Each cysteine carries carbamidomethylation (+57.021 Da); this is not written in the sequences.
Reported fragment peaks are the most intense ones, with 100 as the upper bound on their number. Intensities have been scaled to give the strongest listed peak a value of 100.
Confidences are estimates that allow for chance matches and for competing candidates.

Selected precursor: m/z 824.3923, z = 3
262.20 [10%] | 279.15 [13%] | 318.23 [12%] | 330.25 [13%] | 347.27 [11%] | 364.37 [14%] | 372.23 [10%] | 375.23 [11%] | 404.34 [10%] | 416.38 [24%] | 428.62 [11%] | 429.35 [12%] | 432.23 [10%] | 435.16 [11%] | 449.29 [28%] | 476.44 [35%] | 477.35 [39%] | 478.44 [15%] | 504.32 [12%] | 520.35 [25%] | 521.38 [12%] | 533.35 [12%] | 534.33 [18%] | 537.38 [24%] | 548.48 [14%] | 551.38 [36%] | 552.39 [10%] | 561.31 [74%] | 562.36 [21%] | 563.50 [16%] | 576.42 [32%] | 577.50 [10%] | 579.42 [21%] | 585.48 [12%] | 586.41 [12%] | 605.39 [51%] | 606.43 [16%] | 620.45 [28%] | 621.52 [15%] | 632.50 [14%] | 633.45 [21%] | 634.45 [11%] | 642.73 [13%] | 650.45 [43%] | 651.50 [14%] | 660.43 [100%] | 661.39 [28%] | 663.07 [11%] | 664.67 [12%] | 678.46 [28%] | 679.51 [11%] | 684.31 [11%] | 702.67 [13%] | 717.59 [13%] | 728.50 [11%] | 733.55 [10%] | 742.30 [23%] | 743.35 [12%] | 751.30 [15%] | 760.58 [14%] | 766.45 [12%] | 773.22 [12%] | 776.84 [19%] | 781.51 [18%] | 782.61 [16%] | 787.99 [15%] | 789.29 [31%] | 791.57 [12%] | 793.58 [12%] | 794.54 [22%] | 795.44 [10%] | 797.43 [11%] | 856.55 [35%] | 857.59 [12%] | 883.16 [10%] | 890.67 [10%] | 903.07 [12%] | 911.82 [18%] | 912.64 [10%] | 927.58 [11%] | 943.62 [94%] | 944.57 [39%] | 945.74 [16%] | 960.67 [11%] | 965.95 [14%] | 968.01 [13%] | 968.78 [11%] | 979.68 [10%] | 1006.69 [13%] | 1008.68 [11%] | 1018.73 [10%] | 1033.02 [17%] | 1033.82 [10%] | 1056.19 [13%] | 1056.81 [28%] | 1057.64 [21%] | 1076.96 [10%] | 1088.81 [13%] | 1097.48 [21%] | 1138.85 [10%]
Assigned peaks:
| m/z | ion |
|---|---|
| 476.44 | y4+ |
| 605.39 | y5+ +E |
| 856.55 | y7+ +NH |
| 943.62 | y8+ +S |
| 1056.81 | y9+ +I |
| 585.48 | y10++ +L |
| 911.82 | y15++ |
| 1097.48 | y18++ +EEI |
| 279.15 | b2+ +M[Oxidation]M |
| 537.38 | b4+ +EE |
| 650.45 | b5+ +I |
| 781.51 | b6+ +M |
| 606.43 | y5+ M+1 |
| 651.50 | b5+ M+1 |
| 857.59 | y7+ M+1 |
| 944.57 | y8+ M+1 |
| 1057.64 | y9+ M+1 |
Best hit: M[Oxidation]MEEIMKYETLISNHESTIR - 50%; alternatively MM[Oxidation]EEIMKYETLISNHESTIR - 45%
Observed mass: 2470.155 Da

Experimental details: Sample: Ovis aries. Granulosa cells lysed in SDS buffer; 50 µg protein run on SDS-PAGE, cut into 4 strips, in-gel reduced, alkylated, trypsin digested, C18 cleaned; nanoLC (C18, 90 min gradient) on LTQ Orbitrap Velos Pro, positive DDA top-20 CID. Sample conditions: strain: Ile-de-France; material: granulosa cells from preovulatory follicles; fraction: gel band 3. Peptides were produced with trypsin as the protease. Acquisition was done on LTQ Orbitrap Velos. Fragment m/z values are accurate only to about 0.5.